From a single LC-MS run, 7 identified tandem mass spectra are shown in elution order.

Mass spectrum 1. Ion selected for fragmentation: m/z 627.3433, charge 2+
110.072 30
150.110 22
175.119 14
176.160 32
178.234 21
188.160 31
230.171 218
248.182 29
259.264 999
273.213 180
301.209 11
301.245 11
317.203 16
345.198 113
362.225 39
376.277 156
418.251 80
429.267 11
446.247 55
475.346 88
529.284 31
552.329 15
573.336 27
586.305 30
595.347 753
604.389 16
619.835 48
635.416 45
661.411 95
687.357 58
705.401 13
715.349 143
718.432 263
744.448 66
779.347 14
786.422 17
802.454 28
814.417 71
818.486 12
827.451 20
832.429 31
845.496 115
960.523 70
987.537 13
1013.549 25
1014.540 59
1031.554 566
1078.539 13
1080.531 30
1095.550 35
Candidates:
* (tmt)-DTM(ox)GEVK(tmt) 90%
Calculated monoisotopic mass: 1252.6739 Da | Explained intensity: 42% | Taxon: Bacillus subtilis
Peak identities:
110.072 30 ?
150.110 22 ?
175.119 14 ?
176.160 32 ?
178.234 21 ?
188.160 31 ?
230.171 218 tag ion
248.182 29 ?
259.264 999 ?
273.213 180 ?
301.209 11 ?
301.245 11 ?
317.203 16 a1
345.198 113 b1
362.225 39 ?
376.277 156 y1
418.251 80 a2
429.267 11 ?
446.247 55 b2
475.346 88 y2
529.284 31 b3-CH4SO
552.329 15 ?
573.336 27 ?
586.305 30 b4-CH4SO
595.347 753 p-CH4SO^2+
604.389 16 y3
619.835 48 ?
635.416 45 ?
661.411 95 y4
687.357 58 ?
705.401 13 ?
715.349 143 b5-CH4SO
718.432 263 ?
744.448 66 y5-CH4SO
779.347 14 b5
786.422 17 ?
802.454 28 ?
814.417 71 b6-CH4SO
818.486 12 ?
827.451 20 ?
832.429 31 ?
845.496 115 y6-CH4SO
960.523 70 ?
987.537 13 ?
1013.549 25 ?
1014.540 59 ?
1031.554 566 ?
1078.539 13 ?
1080.531 30 ?
1095.550 35 ?

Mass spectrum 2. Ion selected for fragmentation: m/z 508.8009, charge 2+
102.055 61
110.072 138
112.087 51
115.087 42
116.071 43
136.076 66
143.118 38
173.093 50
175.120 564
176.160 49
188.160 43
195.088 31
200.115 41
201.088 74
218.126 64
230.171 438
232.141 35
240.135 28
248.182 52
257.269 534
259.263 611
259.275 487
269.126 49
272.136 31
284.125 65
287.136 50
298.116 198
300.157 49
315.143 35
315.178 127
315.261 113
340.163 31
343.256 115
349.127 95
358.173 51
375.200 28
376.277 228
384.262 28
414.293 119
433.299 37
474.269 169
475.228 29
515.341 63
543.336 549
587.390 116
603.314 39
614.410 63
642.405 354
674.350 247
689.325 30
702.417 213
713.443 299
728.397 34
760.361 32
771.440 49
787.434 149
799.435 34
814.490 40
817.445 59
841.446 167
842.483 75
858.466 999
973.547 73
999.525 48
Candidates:
* (tmt)-IAEVAER 99%
Calculated monoisotopic mass: 1015.5865 Da | Explained intensity: 40% | Taxon: Bacillus subtilis
Peak identities:
102.055 61 imm E
110.072 138 ?
112.087 51 imm R-NH3
115.087 42 ?
116.071 43 ?
136.076 66 ?
143.118 38 ?
173.093 50 ?
175.120 564 y1
176.160 49 ?
188.160 43 ?
195.088 31 ?
200.115 41 ?
201.088 74 ?
218.126 64 ?
230.171 438 tag ion
232.141 35 ?
240.135 28 ?
248.182 52 ?
257.269 534 ?
259.263 611 ?
259.275 487 ?
269.126 49 ?
272.136 31 ?
284.125 65 ?
287.136 50 y2-NH3
298.116 198 ?
300.157 49 AEV internal
315.143 35 ?
315.178 127 ?
315.261 113 a1
340.163 31 ?
343.256 115 b1
349.127 95 ?
358.173 51 y3-NH3
375.200 28 y3
376.277 228 ?
384.262 28 ?
414.293 119 b2
433.299 37 ?
474.269 169 y4
475.228 29 ?
515.341 63 a3
543.336 549 b3
587.390 116 ?
603.314 39 y5
614.410 63 a4
642.405 354 b4
674.350 247 y6
689.325 30 ?
702.417 213 ?
713.443 299 b5
728.397 34 ?
760.361 32 ?
771.440 49 ?
787.434 149 ?
799.435 34 ?
814.490 40 a6
817.445 59 ?
841.446 167 ?
842.483 75 b6
858.466 999 ?
973.547 73 ?
999.525 48 ?

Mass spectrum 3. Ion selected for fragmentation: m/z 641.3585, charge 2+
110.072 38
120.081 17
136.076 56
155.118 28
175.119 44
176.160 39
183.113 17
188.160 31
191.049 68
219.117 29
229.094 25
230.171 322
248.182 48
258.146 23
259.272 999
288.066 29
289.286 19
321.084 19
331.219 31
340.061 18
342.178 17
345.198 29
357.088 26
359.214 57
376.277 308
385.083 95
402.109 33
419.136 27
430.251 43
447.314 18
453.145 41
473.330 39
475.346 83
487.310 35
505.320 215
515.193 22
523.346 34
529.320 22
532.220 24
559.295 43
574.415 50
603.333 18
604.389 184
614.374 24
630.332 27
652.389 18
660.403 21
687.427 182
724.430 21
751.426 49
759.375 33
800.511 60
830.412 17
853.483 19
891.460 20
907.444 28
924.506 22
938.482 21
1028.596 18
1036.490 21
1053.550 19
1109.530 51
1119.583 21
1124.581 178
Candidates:
* (tmt)-EAEAEFK(tmt) 90%
Calculated monoisotopic mass: 1280.7018 Da | Explained intensity: 22% | Taxon: Bacillus subtilis
Peak identities:
110.072 38 ?
120.081 17 imm F
136.076 56 ?
155.118 28 ?
175.119 44 ?
176.160 39 ?
183.113 17 ?
188.160 31 ?
191.049 68 ?
219.117 29 ?
229.094 25 ?
230.171 322 tag ion
248.182 48 ?
258.146 23 ?
259.272 999 ?
288.066 29 ?
289.286 19 ?
321.084 19 ?
331.219 31 a1
340.061 18 ?
342.178 17 ?
345.198 29 ?
357.088 26 ?
359.214 57 b1
376.277 308 y1
385.083 95 ?
402.109 33 ?
419.136 27 ?
430.251 43 b2
447.314 18 ?
453.145 41 ?
473.330 39 ?
475.346 83 ?
487.310 35 ?
505.320 215 ?
515.193 22 ?
523.346 34 y2
529.320 22 ?
532.220 24 ?
559.295 43 b3
574.415 50 ?
603.333 18 ?
604.389 184 ?
614.374 24 ?
630.332 27 b4
652.389 18 y3
660.403 21 ?
687.427 182 ?
724.430 21 ?
751.426 49 ?
759.375 33 b5
800.511 60 ?
830.412 17 ?
853.483 19 ?
891.460 20 ?
907.444 28 ?
924.506 22 ?
938.482 21 ?
1028.596 18 ?
1036.490 21 ?
1053.550 19 ?
1109.530 51 ?
1119.583 21 ?
1124.581 178 ?

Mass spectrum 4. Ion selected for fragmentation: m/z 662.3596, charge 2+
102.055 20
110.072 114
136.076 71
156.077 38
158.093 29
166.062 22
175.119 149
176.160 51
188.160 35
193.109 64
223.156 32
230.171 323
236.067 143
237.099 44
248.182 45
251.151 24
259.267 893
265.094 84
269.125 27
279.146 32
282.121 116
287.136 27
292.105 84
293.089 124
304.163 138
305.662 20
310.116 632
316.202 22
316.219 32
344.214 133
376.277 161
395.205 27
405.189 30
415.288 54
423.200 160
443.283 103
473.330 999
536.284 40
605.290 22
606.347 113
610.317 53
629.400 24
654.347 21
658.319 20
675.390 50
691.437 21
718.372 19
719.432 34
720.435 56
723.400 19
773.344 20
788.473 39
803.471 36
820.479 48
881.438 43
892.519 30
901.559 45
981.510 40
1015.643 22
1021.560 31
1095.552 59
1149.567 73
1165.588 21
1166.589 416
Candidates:
* (tmt)-NVYLTAEER 99%
Calculated monoisotopic mass: 1322.7033 Da | Explained intensity: 21% | Taxon: Bacillus subtilis
Peak identities:
102.055 20 imm E
110.072 114 ?
136.076 71 imm Y
156.077 38 ?
158.093 29 y1-NH3
166.062 22 ?
175.119 149 y1
176.160 51 ?
188.160 35 ?
193.109 64 ?
223.156 32 ?
230.171 323 tag ion
236.067 143 ?
237.099 44 ?
248.182 45 ?
251.151 24 ?
259.267 893 ?
265.094 84 ?
269.125 27 ?
279.146 32 ?
282.121 116 ?
287.136 27 y2-NH3
292.105 84 ?
293.089 124 ?
304.163 138 y2
305.662 20 ?
310.116 632 ?
316.202 22 ?
316.219 32 a1
344.214 133 b1
376.277 161 ?
395.205 27 ?
405.189 30 ?
415.288 54 a2
423.200 160 ?
443.283 103 b2
473.330 999 ?
536.284 40 ?
605.290 22 y5
606.347 113 b3
610.317 53 ?
629.400 24 ?
654.347 21 ?
658.319 20 ?
675.390 50 ?
691.437 21 a4
718.372 19 y6
719.432 34 b4
720.435 56 ?
723.400 19 ?
773.344 20 ?
788.473 39 ?
803.471 36 ?
820.479 48 b5
881.438 43 y7
892.519 30 ?
901.559 45 ?
981.510 40 ?
1015.643 22 ?
1021.560 31 ?
1095.552 59 ?
1149.567 73 ?
1165.588 21 ?
1166.589 416 ?

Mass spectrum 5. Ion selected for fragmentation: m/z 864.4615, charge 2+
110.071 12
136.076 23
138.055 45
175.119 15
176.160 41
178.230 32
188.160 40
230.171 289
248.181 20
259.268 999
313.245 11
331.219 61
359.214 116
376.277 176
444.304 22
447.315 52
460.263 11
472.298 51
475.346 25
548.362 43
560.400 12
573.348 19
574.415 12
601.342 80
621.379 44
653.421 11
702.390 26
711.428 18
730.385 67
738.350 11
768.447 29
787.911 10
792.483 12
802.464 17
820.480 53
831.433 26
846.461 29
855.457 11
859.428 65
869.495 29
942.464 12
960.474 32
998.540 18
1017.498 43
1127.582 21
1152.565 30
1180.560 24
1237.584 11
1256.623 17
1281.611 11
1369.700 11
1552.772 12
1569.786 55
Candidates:
* (tmt)-ELEEETGYTAK(tmt) 99%
Calculated monoisotopic mass: 1726.9031 Da | Explained intensity: 48% | Taxon: Bacillus subtilis
Peak identities:
110.071 12 ?
136.076 23 imm Y
138.055 45 ?
175.119 15 ?
176.160 41 ?
178.230 32 ?
188.160 40 ?
230.171 289 tag ion
248.181 20 ?
259.268 999 ?
313.245 11 ?
331.219 61 a1
359.214 116 b1
376.277 176 y1
444.304 22 a2
447.315 52 y2
460.263 11 ?
472.298 51 b2
475.346 25 ?
548.362 43 y3
560.400 12 ?
573.348 19 a3
574.415 12 ?
601.342 80 b3
621.379 44 ?
653.421 11 ?
702.390 26 a4
711.428 18 y4
730.385 67 b4
738.350 11 ?
768.447 29 y5
787.911 10 ?
792.483 12 ?
802.464 17 ?
820.480 53 ?
831.433 26 a5
846.461 29 ?
855.457 11 p-H2O^2+
859.428 65 b5
869.495 29 y6
942.464 12 b6-H2O
960.474 32 b6
998.540 18 y7
1017.498 43 b7
1127.582 21 y8
1152.565 30 a8
1180.560 24 b8
1237.584 11 ?
1256.623 17 y9
1281.611 11 b9
1369.700 11 y10
1552.772 12 ?
1569.786 55 ?

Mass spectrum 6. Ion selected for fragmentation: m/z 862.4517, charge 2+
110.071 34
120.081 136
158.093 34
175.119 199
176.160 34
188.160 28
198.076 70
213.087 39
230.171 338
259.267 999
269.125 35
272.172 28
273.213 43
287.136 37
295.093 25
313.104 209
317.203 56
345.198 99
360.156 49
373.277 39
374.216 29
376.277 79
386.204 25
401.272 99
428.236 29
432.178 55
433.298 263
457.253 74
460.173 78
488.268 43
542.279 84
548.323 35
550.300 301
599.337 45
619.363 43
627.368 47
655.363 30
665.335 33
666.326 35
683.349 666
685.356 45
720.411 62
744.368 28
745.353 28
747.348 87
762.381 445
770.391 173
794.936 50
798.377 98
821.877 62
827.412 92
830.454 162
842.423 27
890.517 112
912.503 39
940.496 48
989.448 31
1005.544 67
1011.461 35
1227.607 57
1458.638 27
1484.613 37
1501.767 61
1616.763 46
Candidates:
* (tmt)-DM(ox)NIDGITADGK(tmt) 90%
Calculated monoisotopic mass: 1722.8864 Da | Explained intensity: 28% | Taxon: Bacillus subtilis
Peak identities:
110.071 34 ?
120.081 136 ?
158.093 34 ?
175.119 199 ?
176.160 34 ?
188.160 28 ?
198.076 70 ?
213.087 39 ?
230.171 338 tag ion
259.267 999 ?
269.125 35 ?
272.172 28 ?
273.213 43 ?
287.136 37 ?
295.093 25 ?
313.104 209 ?
317.203 56 a1
345.198 99 b1
360.156 49 ?
373.277 39 ?
374.216 29 ?
376.277 79 y1
386.204 25 ?
401.272 99 ?
428.236 29 b2-CH4SO
432.178 55 ?
433.298 263 y2
457.253 74 ?
460.173 78 ?
488.268 43 ?
542.279 84 b3-CH4SO
548.323 35 y3
550.300 301 ?
599.337 45 ?
619.363 43 y4
627.368 47 ?
655.363 30 b4-CH4SO
665.335 33 ?
666.326 35 ?
683.349 666 ?
685.356 45 ?
720.411 62 y5
744.368 28 ?
745.353 28 ?
747.348 87 ?
762.381 445 ?
770.391 173 b5-CH4SO
794.936 50 ?
798.377 98 ?
821.877 62 ?
827.412 92 b6-CH4SO
830.454 162 p-CH4SO^2+
842.423 27 ?
890.517 112 y7
912.503 39 ?
940.496 48 b7-CH4SO
989.448 31 ?
1005.544 67 y8
1011.461 35 ?
1227.607 57 b10-CH4SO
1458.638 27 ?
1484.613 37 ?
1501.767 61 ?
1616.763 46 ?

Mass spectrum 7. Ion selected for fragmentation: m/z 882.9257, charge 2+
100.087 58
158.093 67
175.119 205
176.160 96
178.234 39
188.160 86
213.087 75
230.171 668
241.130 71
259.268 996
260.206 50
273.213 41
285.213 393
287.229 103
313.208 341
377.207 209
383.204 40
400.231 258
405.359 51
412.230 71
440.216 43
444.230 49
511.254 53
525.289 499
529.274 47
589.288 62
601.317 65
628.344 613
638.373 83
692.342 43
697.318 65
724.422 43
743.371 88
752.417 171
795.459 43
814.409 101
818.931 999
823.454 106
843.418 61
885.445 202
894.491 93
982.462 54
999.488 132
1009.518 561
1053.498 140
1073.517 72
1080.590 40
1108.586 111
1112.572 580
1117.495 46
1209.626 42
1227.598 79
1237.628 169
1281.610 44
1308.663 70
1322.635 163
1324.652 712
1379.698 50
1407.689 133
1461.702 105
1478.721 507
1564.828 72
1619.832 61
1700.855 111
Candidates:
* (tmt)-M(ox)PDLNAADVEAAM(ox)R 90%
Calculated monoisotopic mass: 1763.8385 Da | Explained intensity: 53% | Taxon: Bacillus subtilis
Peak identities:
100.087 58 ?
158.093 67 y1-NH3
175.119 205 y1
176.160 96 ?
178.234 39 ?
188.160 86 ?
213.087 75 ?
230.171 668 tag ion
241.130 71 ?
259.268 996 ?
260.206 50 ?
273.213 41 ?
285.213 393 ?
287.229 103 ?
313.208 341 ?
377.207 209 b1
383.204 40 ?
400.231 258 y4-CH4SO
405.359 51 ?
412.230 71 ?
440.216 43 ?
444.230 49 ?
511.254 53 ?
525.289 499 b3-CH4SO
529.274 47 y5-CH4SO
589.288 62 b3
601.317 65 ?
628.344 613 y6-CH4SO
638.373 83 b4-CH4SO
692.342 43 y6
697.318 65 ?
724.422 43 ?
743.371 88 y7-CH4SO
752.417 171 b5-CH4SO
795.459 43 ?
814.409 101 y8-CH4SO
818.931 999 ?
823.454 106 b6-CH4SO
843.418 61 ?
885.445 202 y9-CH4SO
894.491 93 b7-CH4SO
982.462 54 ?
999.488 132 y10-CH4SO
1009.518 561 b8-CH4SO
1053.498 140 ?
1073.517 72 b8
1080.590 40 ?
1108.586 111 b9-CH4SO
1112.572 580 y11-CH4SO
1117.495 46 ?
1209.626 42 ?
1227.598 79 y12-CH4SO
1237.628 169 b10-CH4SO
1281.610 44 ?
1308.663 70 b11-CH4SO
1322.635 163 ?
1324.652 712 y13-CH4SO
1379.698 50 b12-CH4SO
1407.689 133 ?
1461.702 105 ?
1478.721 507 ?
1564.828 72 ?
1619.832 61 ?
1700.855 111 ?

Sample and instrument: Source species: Bacillus subtilis PY79. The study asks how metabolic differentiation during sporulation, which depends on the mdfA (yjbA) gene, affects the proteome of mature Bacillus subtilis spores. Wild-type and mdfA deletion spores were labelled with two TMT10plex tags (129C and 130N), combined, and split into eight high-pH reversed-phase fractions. Sample details: strain: PY79; material: mature spores; extract: high pH reversed-phase peptide fraction; fraction: 1. Digestion: trypsin. Run on Orbitrap Fusion.